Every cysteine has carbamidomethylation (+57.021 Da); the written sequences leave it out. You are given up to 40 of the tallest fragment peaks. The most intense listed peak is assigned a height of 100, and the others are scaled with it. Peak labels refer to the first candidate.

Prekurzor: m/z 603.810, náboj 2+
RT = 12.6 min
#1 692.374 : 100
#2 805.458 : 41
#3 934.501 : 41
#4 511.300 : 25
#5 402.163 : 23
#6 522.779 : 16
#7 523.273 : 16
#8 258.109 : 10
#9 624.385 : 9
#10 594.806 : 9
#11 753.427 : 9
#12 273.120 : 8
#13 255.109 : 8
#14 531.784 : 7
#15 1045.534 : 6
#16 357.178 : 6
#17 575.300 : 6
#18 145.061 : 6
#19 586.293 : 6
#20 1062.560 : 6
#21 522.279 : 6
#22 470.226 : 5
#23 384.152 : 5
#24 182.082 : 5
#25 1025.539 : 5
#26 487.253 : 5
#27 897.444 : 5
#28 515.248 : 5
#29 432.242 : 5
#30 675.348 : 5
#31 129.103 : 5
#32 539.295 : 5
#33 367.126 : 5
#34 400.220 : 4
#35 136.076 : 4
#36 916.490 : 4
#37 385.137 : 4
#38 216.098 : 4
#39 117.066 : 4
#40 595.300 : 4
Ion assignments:
117.07	a2
136.08	imm(Y)
145.06	b2
182.08	y1
216.10	internal-SQ
255.11	b3-H2O
258.11	internal-QE
273.12	b3
384.15	b4-H2O
385.14	b4-NH3
402.16	b4
487.25	a5
511.30	internal-PREK
515.25	b5
522.78	y8-H2O 2+
523.27	y8-NH3 2+
531.78	y8 2+
575.30	y9 2+
594.81	precursor-H2O 2+
595.30	precursor-NH3 2+
675.35	y5-NH3
692.37	y5
805.46	y6
897.44	b8
916.49	y7-H2O
934.50	y7
1025.54	b9
1045.53	y8-NH3
1062.56	y8
Peptide call: GSQELPREKY
Confidence in the match: 99%
Calculated mass: 1205.6041 Da; Bonds covered: 7 of 9; Peptide ends: one end was not made by the enzyme

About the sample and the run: Origin (species): Homo sapiens. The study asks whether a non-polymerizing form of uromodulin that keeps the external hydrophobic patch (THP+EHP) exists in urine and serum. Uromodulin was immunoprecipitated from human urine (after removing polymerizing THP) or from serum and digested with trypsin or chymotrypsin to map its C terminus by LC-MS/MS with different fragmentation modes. Sample details: method: Orbitrap Fusion Lumos, chymotrypsin digest, EThcD. Enzyme: chymotrypsin. The technique used to fragment the peptides was HCD.